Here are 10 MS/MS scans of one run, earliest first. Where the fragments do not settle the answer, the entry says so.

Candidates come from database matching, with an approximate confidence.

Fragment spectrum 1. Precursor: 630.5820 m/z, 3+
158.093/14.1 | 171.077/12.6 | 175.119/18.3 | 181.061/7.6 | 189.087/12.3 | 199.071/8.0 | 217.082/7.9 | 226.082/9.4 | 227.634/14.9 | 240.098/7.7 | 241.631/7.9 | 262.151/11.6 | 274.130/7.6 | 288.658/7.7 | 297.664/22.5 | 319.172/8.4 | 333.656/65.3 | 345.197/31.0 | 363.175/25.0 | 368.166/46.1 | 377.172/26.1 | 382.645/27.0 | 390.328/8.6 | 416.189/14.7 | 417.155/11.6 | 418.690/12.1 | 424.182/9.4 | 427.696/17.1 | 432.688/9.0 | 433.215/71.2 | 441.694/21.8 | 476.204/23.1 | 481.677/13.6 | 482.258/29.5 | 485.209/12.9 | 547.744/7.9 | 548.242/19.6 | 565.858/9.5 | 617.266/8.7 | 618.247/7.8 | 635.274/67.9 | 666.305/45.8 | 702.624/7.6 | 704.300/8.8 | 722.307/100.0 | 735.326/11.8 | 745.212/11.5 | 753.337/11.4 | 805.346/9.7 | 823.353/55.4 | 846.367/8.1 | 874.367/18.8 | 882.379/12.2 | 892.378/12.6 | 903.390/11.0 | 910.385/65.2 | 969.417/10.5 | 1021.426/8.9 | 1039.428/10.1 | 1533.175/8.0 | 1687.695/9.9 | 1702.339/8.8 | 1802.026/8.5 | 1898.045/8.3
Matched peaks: 175.119 (y(1) +R), 319.172 (y(3) +SG), 433.215 (y(4) +N), 548.242 (y(5) +D), 635.274 (y(6) +S), 722.307 (y(7) +S), 823.353 (y(8) +T), 910.385 (y(9) +S), 1039.428 (y(10) +E), 345.197 (b(1) +(tmt)-D), 482.258 (b(2) +H), 241.631 (b(2)^2), 382.645 (b(4)^2 +S(ph)D), 158.093 (y(1)-17), 416.189 (y(4)-17), 617.266 (y(6)-18), 618.247 (y(6)-17), 704.300 (y(7)-18), 805.346 (y(8)-18), 892.378 (y(9)-18), 1021.426 (y(10)-18), 666.305 (b(4)-98), 333.656 (b(4)-98^2), 753.337 (b(5)-98), 377.172 (b(5)-98^2), 417.155 (b(5)-18^2), 882.379 (b(6)-98), 441.694 (b(6)-98^2), 481.677 (b(6)-18^2), 969.417 (b(7)-98), 485.209 (b(7)-98^2), 171.077 (internal-ST-18), 189.087 (internal-ST), 199.071 (internal-SE-18), 217.082 (internal-SE)
Candidate sequences:
1. (tmt)-DHS(ph)DSESTSSDNSGR (prob. 0.98)
Elemental formula: C65[13C]4H110N22[15N]O37P
Mass error: -1.8 ppm
Explained intensity: 70%
Backbone bonds with an ion: 12 of 14
Residues whose order the peaks leave open: S3-D4, S13-G14

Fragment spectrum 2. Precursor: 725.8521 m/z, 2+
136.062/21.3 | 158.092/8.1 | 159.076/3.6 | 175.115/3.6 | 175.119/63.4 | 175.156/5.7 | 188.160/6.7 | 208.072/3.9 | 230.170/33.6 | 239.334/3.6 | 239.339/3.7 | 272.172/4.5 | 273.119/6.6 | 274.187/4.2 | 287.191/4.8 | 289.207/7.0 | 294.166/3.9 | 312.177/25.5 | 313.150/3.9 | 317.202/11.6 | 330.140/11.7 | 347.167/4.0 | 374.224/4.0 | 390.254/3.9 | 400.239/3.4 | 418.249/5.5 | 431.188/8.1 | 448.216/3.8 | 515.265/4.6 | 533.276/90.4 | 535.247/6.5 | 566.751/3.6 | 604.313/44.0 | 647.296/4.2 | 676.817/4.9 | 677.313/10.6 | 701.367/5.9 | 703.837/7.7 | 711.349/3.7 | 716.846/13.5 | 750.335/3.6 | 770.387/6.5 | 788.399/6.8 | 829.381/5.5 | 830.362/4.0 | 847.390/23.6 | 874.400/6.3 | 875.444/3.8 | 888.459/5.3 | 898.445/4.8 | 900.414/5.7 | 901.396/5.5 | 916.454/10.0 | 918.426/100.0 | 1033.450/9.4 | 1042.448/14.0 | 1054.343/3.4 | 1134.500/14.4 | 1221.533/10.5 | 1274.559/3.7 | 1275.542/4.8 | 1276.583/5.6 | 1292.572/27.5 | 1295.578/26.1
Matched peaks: 175.119 (y(1) +R), 347.167 (y(3) +GD), 448.216 (y(4) +T), 535.247 (y(5) +S), 750.335 (y(7) +SQ), 847.390 (y(8) +P), 918.426 (y(9) +A), 1033.450 (y(10) +D), 1134.500 (y(11) +T), 317.202 (b(1) +(tmt)-S), 418.249 (b(2) +T), 533.276 (b(3) +D), 604.313 (b(4) +A), 701.367 (b(5) +P), 788.399 (b(6) +S), 916.454 (b(7) +Q), 1276.583 (b(11)), 158.092 (y(1)-17), 273.119 (y(2)-17), 330.140 (y(3)-17), 431.188 (y(4)-17), 829.381 (y(8)-18), 830.362 (y(8)-17), 900.414 (y(9)-18), 901.396 (y(9)-17), 400.239 (b(2)-18), 515.265 (b(3)-18), 770.387 (b(6)-18), 898.445 (b(7)-18), 289.207 (a(1)), 390.254 (a(2)), 888.459 (a(7)), 716.846 (prec-18^2), 159.076 (internal-TG), 313.150 (internal-PSQ), 230.170 (whole tag)
Candidate sequences:
1. (tmt)-STDAPSQSTGDR (prob. 0.99)
Elemental formula: C54[13C]4H96N17[15N]O25
Mass error: -0.1 ppm
Explained intensity: 71%
Backbone bonds with an ion: 10 of 11
Residues whose order the peaks leave open: G10-D11

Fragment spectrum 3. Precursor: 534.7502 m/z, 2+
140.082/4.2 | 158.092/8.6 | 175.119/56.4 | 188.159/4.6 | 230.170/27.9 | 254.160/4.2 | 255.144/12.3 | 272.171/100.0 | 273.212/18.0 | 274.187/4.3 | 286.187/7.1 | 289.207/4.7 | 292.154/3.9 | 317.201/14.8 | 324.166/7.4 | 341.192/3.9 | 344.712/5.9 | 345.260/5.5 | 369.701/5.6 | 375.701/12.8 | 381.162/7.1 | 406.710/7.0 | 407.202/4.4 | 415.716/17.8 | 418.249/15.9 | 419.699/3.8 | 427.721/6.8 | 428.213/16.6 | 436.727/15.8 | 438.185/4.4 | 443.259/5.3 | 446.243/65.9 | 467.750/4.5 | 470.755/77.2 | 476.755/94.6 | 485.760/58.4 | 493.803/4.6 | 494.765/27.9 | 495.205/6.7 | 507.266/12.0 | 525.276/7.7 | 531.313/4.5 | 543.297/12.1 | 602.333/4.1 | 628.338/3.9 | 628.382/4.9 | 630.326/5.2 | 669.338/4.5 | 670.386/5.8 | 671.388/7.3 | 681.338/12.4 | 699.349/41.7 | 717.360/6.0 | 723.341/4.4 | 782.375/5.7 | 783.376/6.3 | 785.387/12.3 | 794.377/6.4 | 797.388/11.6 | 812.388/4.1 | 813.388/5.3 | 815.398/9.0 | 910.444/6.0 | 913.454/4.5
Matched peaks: 175.119 (y(1) +R), 272.171 (y(2) +P), 317.201 (b(1) +(tmt)-S), 446.243 (b(2) +E), 543.297 (b(3) +P), 630.326 (b(4) +S), 158.092 (y(1)-17), 254.160 (y(2)-18), 255.144 (y(2)-17), 341.192 (y(3)-98), 525.276 (y(5)-98), 699.349 (b(5)-98), 289.207 (a(1)), 418.249 (a(2)), 602.333 (a(4)), 485.760 (prec-98^2), 230.170 (whole tag)
Candidate sequences:
1. (tmt)-SEPSS(ph)PR (prob. 0.99)
Elemental formula: C38[13C]4H71N11[15N]O18P
Mass error: +0.7 ppm
Explained intensity: 46%
Backbone bonds with an ion: 6 of 6
Residues whose order the peaks leave open: none

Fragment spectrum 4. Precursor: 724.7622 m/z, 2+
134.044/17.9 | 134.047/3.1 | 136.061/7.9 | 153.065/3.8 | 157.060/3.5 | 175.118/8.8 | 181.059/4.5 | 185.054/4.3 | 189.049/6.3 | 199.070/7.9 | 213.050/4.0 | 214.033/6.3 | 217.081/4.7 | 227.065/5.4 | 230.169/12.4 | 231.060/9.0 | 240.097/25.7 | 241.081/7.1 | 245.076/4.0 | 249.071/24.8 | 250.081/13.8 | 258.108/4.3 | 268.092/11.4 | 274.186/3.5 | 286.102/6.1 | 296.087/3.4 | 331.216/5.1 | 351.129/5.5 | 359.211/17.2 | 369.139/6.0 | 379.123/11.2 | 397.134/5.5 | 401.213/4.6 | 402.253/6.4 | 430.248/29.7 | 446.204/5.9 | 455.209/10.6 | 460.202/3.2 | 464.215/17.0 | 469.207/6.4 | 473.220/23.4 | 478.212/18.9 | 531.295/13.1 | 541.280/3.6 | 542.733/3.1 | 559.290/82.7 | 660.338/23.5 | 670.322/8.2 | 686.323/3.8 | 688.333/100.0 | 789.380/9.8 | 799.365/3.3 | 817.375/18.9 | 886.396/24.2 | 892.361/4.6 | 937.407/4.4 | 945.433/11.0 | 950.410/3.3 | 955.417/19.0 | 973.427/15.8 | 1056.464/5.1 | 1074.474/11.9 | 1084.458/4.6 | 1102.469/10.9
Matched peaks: 134.044 (y(1) +D), 249.071 (y(2) +D), 359.211 (b(1) +(tmt)-E), 430.248 (b(2) +A), 559.290 (b(3) +E), 688.333 (b(4) +E), 817.375 (b(5) +E), 231.060 (y(2)-18), 541.280 (b(3)-18), 670.322 (b(4)-18), 799.365 (b(5)-18), 886.396 (b(6)-98), 973.427 (b(7)-98), 1102.469 (b(8)-98), 331.216 (a(1)), 402.253 (a(2)), 531.295 (a(3)), 660.338 (a(4)), 789.380 (a(5)), 199.070 (internal-SE-18), 217.081 (internal-SE), 227.065 (internal-ED-18), 245.076 (internal-ED), 230.169 (whole tag)
Candidate sequences:
1. (tmt)-EAEEES(ph)SEDD (prob. 0.75)
2. (tmt)-EAEEESS(ph)EDD (prob. 0.20)
Localization is not certain.

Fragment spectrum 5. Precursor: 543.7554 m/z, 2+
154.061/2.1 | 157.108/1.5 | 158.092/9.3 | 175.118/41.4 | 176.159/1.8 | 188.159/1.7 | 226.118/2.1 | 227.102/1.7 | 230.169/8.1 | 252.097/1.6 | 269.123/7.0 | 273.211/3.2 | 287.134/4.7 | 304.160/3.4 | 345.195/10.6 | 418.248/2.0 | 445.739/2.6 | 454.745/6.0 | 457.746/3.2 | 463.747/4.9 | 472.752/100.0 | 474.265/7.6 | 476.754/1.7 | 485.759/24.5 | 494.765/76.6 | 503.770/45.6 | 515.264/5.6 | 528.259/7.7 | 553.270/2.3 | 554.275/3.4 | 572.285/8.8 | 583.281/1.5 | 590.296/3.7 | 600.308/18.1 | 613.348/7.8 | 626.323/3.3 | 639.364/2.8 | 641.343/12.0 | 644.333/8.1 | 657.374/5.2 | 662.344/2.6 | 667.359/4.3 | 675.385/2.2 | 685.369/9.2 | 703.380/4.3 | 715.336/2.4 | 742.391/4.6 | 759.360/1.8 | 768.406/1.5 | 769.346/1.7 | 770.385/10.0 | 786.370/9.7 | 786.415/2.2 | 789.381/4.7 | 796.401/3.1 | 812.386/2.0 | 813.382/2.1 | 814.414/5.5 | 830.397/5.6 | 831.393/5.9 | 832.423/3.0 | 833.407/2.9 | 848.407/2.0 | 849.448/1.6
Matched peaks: 175.118 (y(1) +R), 304.160 (y(2) +E), 474.265 (y(4) +GL), 345.195 (b(1) +(tmt)-D), 157.108 (y(1)-18), 158.092 (y(1)-17), 287.134 (y(2)-17), 644.333 (y(6)-98), 515.264 (b(3)-98), 572.285 (b(4)-98), 685.369 (b(5)-98), 814.414 (b(6)-98), 418.248 (a(2)), 494.765 (prec-98^2), 230.169 (whole tag)
Candidate sequences:
1. (tmt)-DTS(ph)GLER (prob. 0.80)
2. (tmt)-DT(ph)SGLER (prob. 0.20)
Localization is not certain.

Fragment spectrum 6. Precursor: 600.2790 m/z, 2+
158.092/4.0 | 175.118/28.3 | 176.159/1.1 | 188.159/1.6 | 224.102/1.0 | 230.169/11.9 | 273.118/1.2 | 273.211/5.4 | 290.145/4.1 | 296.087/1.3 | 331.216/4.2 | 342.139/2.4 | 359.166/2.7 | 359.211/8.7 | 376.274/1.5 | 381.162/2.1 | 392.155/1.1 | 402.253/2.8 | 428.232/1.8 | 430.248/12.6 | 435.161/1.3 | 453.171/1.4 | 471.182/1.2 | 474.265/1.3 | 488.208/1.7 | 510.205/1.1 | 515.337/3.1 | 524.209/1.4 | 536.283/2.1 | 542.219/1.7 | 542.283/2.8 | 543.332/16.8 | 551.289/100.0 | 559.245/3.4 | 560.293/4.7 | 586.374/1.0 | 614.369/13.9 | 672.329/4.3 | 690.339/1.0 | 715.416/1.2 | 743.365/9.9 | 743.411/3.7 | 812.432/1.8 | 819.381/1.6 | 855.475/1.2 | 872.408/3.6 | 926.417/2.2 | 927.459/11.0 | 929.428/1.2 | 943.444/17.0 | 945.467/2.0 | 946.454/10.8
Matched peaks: 175.118 (y(1) +R), 290.145 (y(2) +D), 359.211 (b(1) +(tmt)-E), 430.248 (b(2) +A), 543.332 (b(3) +L), 614.369 (b(4) +A), 743.411 (b(5) +E), 158.092 (y(1)-17), 273.118 (y(2)-17), 359.166 (y(3)-98), 488.208 (y(4)-98), 559.245 (y(5)-98), 672.329 (y(6)-98), 743.365 (y(7)-98), 812.432 (b(6)-98), 927.459 (b(7)-98), 331.216 (a(1)), 402.253 (a(2)), 515.337 (a(3)), 586.374 (a(4)), 715.416 (a(5)), 551.289 (prec-98^2), 230.169 (whole tag)
Candidate sequences:
1. (tmt)-EALAES(ph)DR (prob. 0.99)
Elemental formula: C43[13C]4H80N12[15N]O21P
Mass error: +0.0 ppm
Explained intensity: 76%
Backbone bonds with an ion: 7 of 7
Residues whose order the peaks leave open: none

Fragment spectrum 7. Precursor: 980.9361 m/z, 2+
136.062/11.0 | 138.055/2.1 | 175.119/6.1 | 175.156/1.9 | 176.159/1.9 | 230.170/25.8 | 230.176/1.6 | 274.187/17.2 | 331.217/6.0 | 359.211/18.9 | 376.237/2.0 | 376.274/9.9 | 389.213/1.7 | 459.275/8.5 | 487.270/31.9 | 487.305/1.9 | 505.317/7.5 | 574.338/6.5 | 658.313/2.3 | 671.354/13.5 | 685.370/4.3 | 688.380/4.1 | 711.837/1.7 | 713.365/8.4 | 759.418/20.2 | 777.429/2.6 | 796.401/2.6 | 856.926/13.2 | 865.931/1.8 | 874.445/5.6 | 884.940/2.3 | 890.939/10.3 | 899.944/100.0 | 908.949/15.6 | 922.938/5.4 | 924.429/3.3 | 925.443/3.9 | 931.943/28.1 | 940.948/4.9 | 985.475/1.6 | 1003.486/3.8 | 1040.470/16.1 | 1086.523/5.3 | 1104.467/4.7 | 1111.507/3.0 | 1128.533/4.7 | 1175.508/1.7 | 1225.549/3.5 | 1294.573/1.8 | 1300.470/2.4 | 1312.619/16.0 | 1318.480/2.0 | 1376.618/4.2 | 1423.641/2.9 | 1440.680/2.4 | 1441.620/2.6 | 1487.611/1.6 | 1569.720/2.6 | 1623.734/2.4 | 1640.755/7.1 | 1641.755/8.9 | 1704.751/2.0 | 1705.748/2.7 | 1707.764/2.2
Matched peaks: 376.274 (y(1) +K(tmt)), 505.317 (y(2) +E), 359.211 (b(1) +(tmt)-E), 487.270 (b(2) +Q), 713.365 (b(4) +PE), 1104.467 (b(7) +M(ox)ED), 1175.508 (b(8) +A), 487.305 (y(2)-18), 574.338 (y(3)-98), 688.380 (y(4)-98), 759.418 (y(5)-98), 874.445 (y(6)-98), 1003.486 (y(7)-98), 1376.618 (y(10)-98), 796.401 (b(5)-64), 925.443 (b(6)-64), 1040.470 (b(7)-64), 1111.507 (b(8)-64), 1225.549 (b(9)-64), 1487.611 (b(11)-98), 331.217 (a(1)), 459.275 (a(2)), 685.370 (a(4)), 931.943 (prec-98^2), 230.170 (whole tag)
Candidate sequences:
1. (tmt)-EQPEM(ox)EDANS(ph)EK(tmt) (prob. 0.99)
Elemental formula: C71[13C]8H128N17[15N]2O34PS
Mass error: +1.9 ppm
Explained intensity: 44%
Backbone bonds with an ion: 7 of 11
Residues whose order the peaks leave open: P3-E4, M5-D7, N9-S10

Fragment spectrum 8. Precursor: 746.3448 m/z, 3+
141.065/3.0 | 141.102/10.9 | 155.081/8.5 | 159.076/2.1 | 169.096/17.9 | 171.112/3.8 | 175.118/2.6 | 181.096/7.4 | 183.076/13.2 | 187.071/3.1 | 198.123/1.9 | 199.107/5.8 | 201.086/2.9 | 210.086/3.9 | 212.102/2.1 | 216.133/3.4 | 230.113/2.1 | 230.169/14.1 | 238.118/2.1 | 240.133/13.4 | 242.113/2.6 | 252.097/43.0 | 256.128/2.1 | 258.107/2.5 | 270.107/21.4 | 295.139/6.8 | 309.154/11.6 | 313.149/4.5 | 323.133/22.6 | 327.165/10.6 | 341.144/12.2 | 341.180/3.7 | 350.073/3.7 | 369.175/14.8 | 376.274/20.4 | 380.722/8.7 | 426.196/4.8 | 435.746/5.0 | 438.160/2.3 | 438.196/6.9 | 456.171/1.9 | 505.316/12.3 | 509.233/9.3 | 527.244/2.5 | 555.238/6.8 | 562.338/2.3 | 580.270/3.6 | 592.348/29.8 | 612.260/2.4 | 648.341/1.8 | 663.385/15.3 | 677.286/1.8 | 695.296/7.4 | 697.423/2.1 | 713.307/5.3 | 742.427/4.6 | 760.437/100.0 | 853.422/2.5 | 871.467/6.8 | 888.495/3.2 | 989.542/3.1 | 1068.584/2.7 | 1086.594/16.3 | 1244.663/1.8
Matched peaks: 376.274 (y(1) +K(tmt)), 505.316 (y(2) +E), 592.348 (y(3) +S), 663.385 (y(4) +A), 760.437 (y(5) +P), 380.722 (y(5)^2), 888.495 (y(6) +Q), 989.542 (y(7) +T), 1086.594 (y(8) +P), 1244.663 (y(10) +GT), 201.086 (b(2) +(ac)-SA), 742.427 (y(5)-18), 871.467 (y(6)-17), 435.746 (y(6)-18^2), 1068.584 (y(8)-18), 183.076 (b(2)-18), 270.107 (b(3)-98), 350.073 (b(3)-18), 341.144 (b(4)-98), 438.196 (b(5)-98), 509.233 (b(6)-98), 580.270 (b(7)-98), 141.065 (internal-GT-18), 141.102 (internal-AP-28), 159.076 (internal-GT), 169.096 (internal-AP), 171.112 (internal-TP-28), 181.096 (internal-TP-18), 187.071 (internal-EG), 199.107 (internal-TP), 212.102 (internal-TQ-18), 230.113 (internal-TQ), 238.118 (internal-GTP-18), 240.133 (internal-APA), 256.128 (internal-GTP), 258.107 (internal-AEG), 309.154 (internal-PTQ-18), 327.165 (internal-PTQ), 369.175 (internal-PAAE), 426.196 (internal-PAAEG), 555.238 (internal-PAAEGE), 230.169 (whole tag)
Candidate sequences:
1. (ac)-SAS(ph)APAAEGEGTPTQPASEK(tmt) (prob. 0.80)
2. (ac)-S(ph)ASAPAAEGEGTPTQPASEK(tmt) (prob. 0.10)
3. (ac)-SASAPAAEGEGT(ph)PTQPASEK(tmt) (prob. 0.05)
Localization is not certain.

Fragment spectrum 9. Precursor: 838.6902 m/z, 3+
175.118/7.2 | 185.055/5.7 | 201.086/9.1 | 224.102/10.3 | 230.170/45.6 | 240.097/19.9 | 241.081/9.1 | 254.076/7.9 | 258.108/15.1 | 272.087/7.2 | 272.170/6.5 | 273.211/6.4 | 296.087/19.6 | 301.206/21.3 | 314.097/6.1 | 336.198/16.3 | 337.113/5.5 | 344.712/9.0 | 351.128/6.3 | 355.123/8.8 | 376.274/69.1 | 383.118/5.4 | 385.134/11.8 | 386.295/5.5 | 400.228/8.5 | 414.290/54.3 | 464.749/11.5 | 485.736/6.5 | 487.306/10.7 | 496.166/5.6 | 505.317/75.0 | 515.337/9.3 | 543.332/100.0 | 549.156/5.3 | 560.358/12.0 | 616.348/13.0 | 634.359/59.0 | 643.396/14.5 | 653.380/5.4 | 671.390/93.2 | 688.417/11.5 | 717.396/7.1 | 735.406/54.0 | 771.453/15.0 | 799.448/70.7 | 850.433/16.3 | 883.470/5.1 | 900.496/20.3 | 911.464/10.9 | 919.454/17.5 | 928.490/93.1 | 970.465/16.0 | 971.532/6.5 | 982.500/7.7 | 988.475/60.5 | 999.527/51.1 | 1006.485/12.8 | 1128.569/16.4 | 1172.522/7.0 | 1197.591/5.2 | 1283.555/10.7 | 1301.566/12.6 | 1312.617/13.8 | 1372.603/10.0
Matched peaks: 376.274 (y(1) +K(tmt)), 505.317 (y(2) +E), 634.359 (y(3) +E), 735.406 (y(4) +T), 850.433 (y(5) +D), 301.206 (b(1) +(tmt)-A), 414.290 (b(2) +L), 543.332 (b(3) +E), 671.390 (b(4) +Q), 799.448 (b(5) +Q), 928.490 (b(6) +E), 999.527 (b(7) +A), 1128.569 (b(8) +E), 487.306 (y(2)-18), 616.348 (y(3)-18), 717.396 (y(4)-18), 919.454 (y(6)-98), 1006.485 (y(7)-98), 653.380 (b(4)-18), 911.464 (b(6)-17), 982.500 (b(7)-17), 1197.591 (b(9)-98), 1312.617 (b(10)-98), 273.211 (a(1)), 386.295 (a(2)), 515.337 (a(3)), 643.396 (a(4)), 771.453 (a(5)), 900.496 (a(6)), 971.532 (a(7)), 201.086 (internal-EA), 240.097 (internal-EQ-18), 258.108 (internal-EQ), 230.170 (whole tag)
Candidate sequences:
1. (tmt)-ALEQQEAES(ph)DSS(ph)DTEEK(tmt) (prob. 0.85)
2. (tmt)-ALEQQEAES(ph)DS(ph)SDTEEK(tmt) (prob. 0.10)
Localization is not certain.
Elemental formula: C90[13C]8H160N22[15N]2O48P2
Mass error: -0.5 ppm
Explained intensity: 76%
Backbone bonds with an ion: 13 of 16
Residues whose order the peaks leave open: S9-S12

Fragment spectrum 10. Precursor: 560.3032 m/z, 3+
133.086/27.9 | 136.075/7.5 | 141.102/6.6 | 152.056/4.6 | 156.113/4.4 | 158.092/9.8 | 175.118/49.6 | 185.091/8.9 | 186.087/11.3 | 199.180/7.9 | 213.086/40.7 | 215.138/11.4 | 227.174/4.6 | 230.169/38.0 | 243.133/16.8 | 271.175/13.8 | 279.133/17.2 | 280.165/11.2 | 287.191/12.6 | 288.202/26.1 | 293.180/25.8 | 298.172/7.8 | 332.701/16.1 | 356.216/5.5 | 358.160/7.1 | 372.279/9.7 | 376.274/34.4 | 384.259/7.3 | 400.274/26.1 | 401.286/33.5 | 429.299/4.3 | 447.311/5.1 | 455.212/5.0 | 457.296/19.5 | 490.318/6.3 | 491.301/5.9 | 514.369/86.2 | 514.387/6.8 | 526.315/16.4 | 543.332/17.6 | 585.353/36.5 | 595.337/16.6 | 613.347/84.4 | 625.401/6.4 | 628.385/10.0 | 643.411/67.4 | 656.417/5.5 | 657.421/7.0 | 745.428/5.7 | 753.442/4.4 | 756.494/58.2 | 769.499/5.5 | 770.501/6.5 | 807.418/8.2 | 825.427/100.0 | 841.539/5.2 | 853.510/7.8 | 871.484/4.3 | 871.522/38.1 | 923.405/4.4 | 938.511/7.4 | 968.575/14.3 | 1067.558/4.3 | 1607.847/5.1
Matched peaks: 175.118 (y(1) +R), 288.202 (y(2) +L), 401.286 (y(3) +L), 514.369 (y(4) +L), 643.411 (y(5) +E), 756.494 (y(6) +L), 871.522 (y(7) +D), 968.575 (y(8) +P), 287.191 (b(1) +(tmt)-G), 400.274 (b(2) +L), 457.296 (b(3) +G), 923.405 (b(7)), 158.092 (y(1)-17), 271.175 (y(2)-17), 384.259 (y(3)-17), 625.401 (y(5)-18), 853.510 (y(7)-18), 526.315 (b(4)-18), 613.347 (b(5)-98), 825.427 (b(7)-98), 938.511 (b(8)-98), 1067.558 (b(9)-98), 372.279 (a(2)), 429.299 (a(3)), 185.091 (internal-PD-28), 199.180 (internal-LL-28), 213.086 (internal-PD), 215.138 (internal-LE-28), 227.174 (internal-LL), 243.133 (internal-LE), 356.216 (internal-LEL), 358.160 (internal-DLE), 455.212 (internal-PDLE), 230.169 (whole tag)
Candidate sequences:
1. (tmt)-GLGSS(ph)PDLELLLR (prob. 0.55)
2. (tmt)-GLGS(ph)SPDLELLLR (prob. 0.40)
Localization is not certain.

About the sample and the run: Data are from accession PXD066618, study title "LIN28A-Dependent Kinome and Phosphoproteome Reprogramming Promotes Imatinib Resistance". The sample originates from Homo sapiens. The study compares the proteome and phosphoproteome of the K562 chronic myeloid leukemia cell line with an imatinib-resistant derivative (ImR), cultured with or without imatinib, to find mediators of tyrosine kinase inhibitor resistance. Further TMT plexes compare ImR cells with LIN28A shRNA knockdown against scrambled control, and K562 cells overexpressing LIN28A against empty vector. Each run is a high-pH fraction of one multiplexed TMT-11plex pool, so conditions are mixed within each run. Sample conditions: material: cells; medium: IMDM with GlutaMAX and 10% fetal bovine serum; extract: pSer/pThr phosphopeptides (Ti4+-IMAC). The digestion used trypsin. Fragmentation by HCD; spectra measured on Q Exactive Plus.